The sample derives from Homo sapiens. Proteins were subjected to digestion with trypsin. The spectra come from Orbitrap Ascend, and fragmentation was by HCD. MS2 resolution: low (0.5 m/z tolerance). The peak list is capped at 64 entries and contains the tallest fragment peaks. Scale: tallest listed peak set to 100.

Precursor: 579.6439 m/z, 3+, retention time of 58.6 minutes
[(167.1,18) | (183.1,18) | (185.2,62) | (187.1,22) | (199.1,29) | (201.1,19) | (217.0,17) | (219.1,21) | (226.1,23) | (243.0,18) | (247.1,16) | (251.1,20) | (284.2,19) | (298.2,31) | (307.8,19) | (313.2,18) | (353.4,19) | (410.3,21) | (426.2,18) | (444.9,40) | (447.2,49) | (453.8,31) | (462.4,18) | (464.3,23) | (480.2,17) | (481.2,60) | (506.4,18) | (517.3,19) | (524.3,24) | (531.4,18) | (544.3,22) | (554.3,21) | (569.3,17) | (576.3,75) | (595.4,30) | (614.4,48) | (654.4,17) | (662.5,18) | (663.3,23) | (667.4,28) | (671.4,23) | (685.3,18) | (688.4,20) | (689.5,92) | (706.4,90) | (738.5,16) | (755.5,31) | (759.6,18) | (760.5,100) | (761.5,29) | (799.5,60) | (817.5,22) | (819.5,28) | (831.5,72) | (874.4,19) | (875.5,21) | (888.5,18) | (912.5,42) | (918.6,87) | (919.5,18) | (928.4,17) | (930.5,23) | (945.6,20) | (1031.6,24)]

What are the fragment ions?
* 185.2 = y1+
* 284.2 = y2+
* 410.3 = b7++
* 444.9 = b8-H2O++
* 447.2 = y3+
* 453.8 = b8++
* 481.2 = b4+
* 576.3 = y4+
* 671.4 = y5-H2O+
* 688.4 = b6-H2O+
* 689.5 = y5+
* 706.4 = b6+
* 760.5 = y6+
* 761.5 = y6+ 13C
* 819.5 = b7+
* 831.5 = y7+
* 888.5 = b8-H2O+
* 918.6 = y8+
* 919.5 = y8+ 13C
* 1031.6 = y9+

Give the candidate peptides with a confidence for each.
{"IHTEPQLSAALEYVR[Label:13C(6)15N(4)]": "confident, 99%"}

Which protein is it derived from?
Glutamine--tRNA ligase (QARS1, P47897), residues 81 to 95.

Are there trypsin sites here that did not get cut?
Zero missed sites.

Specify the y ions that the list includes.
y1, y2, y3, y4, y5, y6, y7, y8 and y9.

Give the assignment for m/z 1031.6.
Assignment for m/z 1031.6: y9+, i.e. the last 9 residues (LSAALEYVR), charge 1+.